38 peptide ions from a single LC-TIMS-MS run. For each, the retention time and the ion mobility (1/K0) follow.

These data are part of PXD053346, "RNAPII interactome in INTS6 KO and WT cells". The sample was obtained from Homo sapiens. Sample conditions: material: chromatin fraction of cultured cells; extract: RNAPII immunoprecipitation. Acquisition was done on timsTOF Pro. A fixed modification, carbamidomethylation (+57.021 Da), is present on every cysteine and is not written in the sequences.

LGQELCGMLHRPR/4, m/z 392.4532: 19.2 min, 1/K0 0.696
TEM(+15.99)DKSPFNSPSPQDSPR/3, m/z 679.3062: 14.1 min, 1/K0 0.813
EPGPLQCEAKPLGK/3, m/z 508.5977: 15.5 min, 1/K0 0.811
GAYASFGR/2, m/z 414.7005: 14.1 min, 1/K0 0.760
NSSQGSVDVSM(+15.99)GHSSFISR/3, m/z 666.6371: 15.7 min, 1/K0 0.866
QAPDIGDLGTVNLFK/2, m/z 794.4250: 36.5 min, 1/K0 1.016
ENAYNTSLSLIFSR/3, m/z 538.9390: 35.1 min, 1/K0 0.806
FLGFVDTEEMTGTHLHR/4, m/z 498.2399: 28.1 min, 1/K0 0.763
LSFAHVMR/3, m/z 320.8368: 18.6 min, 1/K0 0.704
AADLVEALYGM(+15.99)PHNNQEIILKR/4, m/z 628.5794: 28.9 min, 1/K0 0.880
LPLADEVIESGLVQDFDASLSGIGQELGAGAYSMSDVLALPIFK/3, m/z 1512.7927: 43.1 min, 1/K0 1.332
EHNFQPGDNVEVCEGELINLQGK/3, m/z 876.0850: 28.4 min, 1/K0 0.959
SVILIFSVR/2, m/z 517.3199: 36.7 min, 1/K0 0.851
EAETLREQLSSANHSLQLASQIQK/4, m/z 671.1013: 26.7 min, 1/K0 0.888
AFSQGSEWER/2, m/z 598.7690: 16.2 min, 1/K0 0.877
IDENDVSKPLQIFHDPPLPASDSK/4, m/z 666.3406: 30.1 min, 1/K0 0.896
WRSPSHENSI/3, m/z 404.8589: 11.5 min, 1/K0 0.688
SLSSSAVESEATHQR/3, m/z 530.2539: 13.1 min, 1/K0 0.798
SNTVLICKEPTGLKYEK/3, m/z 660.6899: 17.1 min, 1/K0 0.897
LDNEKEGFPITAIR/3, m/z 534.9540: 24.4 min, 1/K0 0.789
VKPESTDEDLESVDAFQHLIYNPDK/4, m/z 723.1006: 32.6 min, 1/K0 0.938
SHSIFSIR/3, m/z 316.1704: 19.1 min, 1/K0 0.679
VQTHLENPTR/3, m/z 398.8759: 9.0 min, 1/K0 0.725
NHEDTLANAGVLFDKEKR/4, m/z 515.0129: 19.4 min, 1/K0 0.808
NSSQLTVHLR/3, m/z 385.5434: 14.8 min, 1/K0 0.711
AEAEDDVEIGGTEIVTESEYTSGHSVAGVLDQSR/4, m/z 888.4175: 32.9 min, 1/K0 1.055
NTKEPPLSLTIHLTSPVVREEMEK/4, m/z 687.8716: 28.1 min, 1/K0 0.946
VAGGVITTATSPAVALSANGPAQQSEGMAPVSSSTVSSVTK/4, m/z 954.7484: 31.6 min, 1/K0 1.184
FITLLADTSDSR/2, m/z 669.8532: 30.0 min, 1/K0 0.951
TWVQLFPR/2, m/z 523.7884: 33.4 min, 1/K0 0.836
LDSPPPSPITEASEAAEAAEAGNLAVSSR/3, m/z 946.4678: 37.3 min, 1/K0 1.106
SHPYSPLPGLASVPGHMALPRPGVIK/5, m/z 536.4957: 29.6 min, 1/K0 0.876
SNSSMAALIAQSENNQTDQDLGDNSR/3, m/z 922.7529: 27.5 min, 1/K0 0.989
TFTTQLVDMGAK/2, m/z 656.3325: 27.2 min, 1/K0 0.941
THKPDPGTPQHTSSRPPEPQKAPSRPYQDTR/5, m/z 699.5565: 8.0 min, 1/K0 0.926
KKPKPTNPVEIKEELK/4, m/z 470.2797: 11.1 min, 1/K0 0.781
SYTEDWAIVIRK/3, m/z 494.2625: 27.5 min, 1/K0 0.784
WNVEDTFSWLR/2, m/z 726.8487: 42.2 min, 1/K0 0.962